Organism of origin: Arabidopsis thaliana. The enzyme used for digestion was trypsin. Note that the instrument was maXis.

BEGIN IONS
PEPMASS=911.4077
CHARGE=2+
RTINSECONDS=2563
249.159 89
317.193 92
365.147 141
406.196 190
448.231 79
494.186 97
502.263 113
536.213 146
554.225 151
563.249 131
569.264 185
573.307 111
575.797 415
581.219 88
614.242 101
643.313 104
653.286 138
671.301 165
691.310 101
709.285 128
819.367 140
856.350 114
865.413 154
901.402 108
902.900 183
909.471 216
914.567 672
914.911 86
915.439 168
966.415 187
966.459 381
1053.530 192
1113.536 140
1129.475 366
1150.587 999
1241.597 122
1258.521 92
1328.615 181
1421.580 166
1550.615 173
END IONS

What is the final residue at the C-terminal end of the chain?
Arginine, written R.

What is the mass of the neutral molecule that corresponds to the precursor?
1820.801 Da, which is the difference m/z − 1.00728 multiplied by 2.

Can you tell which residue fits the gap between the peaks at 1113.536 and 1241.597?
A residue mass of 128.059, that of glutamine (Q), matches the observed gap of 128.061.

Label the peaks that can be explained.
317.19 y3 +AAR, 573.31 y6 +ANA, 865.41 y8 +EY, 966.46 y9 +T, 1113.54 y10 +F, 1241.60 y11 +Q, 1328.62 y12 +S, 365.15 b3 +SNY, 494.19 b4 +E, 581.22 b5 +S, 709.29 b6 +Q, 856.35 b7 +F, 902.90 parent-NH3²⁺

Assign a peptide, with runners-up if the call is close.
SNYESQFTEYANAAAR, very strong

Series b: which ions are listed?
b3, b4, b5, b6 and b7.